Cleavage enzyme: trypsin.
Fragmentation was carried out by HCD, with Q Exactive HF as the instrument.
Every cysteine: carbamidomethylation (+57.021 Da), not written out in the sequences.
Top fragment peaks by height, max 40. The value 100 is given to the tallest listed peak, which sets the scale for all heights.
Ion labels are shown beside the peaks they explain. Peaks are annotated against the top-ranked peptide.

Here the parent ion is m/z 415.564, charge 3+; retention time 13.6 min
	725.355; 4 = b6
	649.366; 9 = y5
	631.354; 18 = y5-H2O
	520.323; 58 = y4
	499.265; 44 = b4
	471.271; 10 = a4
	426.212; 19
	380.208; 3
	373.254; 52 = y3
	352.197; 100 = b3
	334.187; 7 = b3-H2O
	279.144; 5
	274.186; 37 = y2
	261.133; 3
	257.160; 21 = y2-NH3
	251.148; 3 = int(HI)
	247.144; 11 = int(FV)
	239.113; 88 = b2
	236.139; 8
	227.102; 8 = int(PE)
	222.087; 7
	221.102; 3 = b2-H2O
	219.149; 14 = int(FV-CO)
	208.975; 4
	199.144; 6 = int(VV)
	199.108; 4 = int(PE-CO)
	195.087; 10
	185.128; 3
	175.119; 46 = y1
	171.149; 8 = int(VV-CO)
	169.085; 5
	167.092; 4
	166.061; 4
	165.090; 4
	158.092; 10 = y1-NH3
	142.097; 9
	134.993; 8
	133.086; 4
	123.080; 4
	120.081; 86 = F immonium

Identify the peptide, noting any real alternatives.
1. THIFPEFVVR [very high, 99%]